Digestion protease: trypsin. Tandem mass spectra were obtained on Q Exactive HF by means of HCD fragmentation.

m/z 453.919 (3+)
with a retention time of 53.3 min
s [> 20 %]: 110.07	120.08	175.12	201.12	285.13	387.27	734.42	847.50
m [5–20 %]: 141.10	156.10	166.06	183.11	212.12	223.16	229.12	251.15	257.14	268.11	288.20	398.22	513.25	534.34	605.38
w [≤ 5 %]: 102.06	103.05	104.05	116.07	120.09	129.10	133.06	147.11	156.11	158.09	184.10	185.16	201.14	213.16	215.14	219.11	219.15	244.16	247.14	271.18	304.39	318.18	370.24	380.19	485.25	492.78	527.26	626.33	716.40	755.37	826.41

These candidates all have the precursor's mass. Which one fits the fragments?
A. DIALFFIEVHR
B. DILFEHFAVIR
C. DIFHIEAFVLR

C

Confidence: very strong, 99%
Peaks accounted for:
ion	m/z
a2	201.12
imm. F	120.08
internal FH	285.13
y7	847.50
imm. H	110.07
y3	387.27
y1	175.12
y6	734.42
y2	288.20
internal IFH	398.22
internal FH-CO	257.14
y5	605.38
y4	534.34
internal HI-CO	223.16
b4	513.25
internal HI	251.15
b2	229.12
b6	755.37
imm. E	102.06
y2-NH3	271.18
internal FV-CO	219.15
b7	826.41
y1-NH3	158.09
a4	485.25
y8++	492.78
internal FHIE	527.26
internal VL-CO	185.16
internal VL	213.16
internal HIE	380.19
internal FV	247.14
y6-H2O	716.40
b5	626.33
y3-NH3	370.24
internal AF	219.11
internal AFV	318.18